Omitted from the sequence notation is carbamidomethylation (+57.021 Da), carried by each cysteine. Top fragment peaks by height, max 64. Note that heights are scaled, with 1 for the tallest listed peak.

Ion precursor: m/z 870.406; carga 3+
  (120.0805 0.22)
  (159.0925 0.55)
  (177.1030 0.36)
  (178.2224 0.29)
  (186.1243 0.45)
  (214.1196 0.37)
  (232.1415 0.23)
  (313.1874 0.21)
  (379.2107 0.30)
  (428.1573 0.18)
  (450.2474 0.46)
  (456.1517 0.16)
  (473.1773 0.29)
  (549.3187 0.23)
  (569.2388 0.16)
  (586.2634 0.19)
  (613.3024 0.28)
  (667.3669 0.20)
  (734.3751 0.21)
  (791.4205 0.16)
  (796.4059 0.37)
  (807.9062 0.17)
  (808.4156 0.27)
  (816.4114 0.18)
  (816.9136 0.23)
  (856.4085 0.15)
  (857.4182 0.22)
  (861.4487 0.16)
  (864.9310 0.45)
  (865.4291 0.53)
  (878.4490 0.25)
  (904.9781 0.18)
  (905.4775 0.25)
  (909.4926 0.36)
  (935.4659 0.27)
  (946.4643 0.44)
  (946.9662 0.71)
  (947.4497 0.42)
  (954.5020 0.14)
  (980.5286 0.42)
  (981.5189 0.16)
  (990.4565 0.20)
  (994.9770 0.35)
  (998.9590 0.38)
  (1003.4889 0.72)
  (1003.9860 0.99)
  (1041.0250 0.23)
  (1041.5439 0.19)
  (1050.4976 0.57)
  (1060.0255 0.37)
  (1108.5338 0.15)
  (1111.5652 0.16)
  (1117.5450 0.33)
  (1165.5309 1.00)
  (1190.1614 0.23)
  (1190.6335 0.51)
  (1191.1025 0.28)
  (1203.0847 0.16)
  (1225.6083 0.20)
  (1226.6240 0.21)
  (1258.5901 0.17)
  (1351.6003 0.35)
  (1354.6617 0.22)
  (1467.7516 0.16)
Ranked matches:
- NVVDGQPFTNWWDN[Deamidated]GSNQVAFGR [0.90]
Molecular formula: C116H161N33O37
Monoisotopic mass: 2608.1731 Da
Cleavages seen: 14 of 22
Neutral mass: 2608.196 Da
Ion assignments: 1165.5309 -> y11 | 1050.4976 -> y10 | 159.0925 -> imm. W | 450.2474 -> y4 | 186.1243 -> a2 | 998.9590 -> y17++ | 214.1196 -> b2 | 1351.6003 -> y12 | 379.2107 -> y3 | 613.3024 -> b6 | 935.4659 -> y9 | 878.4490 -> y8 | 232.1415 -> y2 | 549.3187 -> y5 | 120.0805 -> imm. F | 857.4182 -> b8 | 313.1874 -> b3 | 990.4565 -> y17-NH3++ | 1258.5901 -> b11 | 791.4205 -> y7

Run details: Peptides were generated by digestion with trypsin. The peptide ions were fragmented by HCD; the mass spectrometer was Orbitrap Fusion Lumos.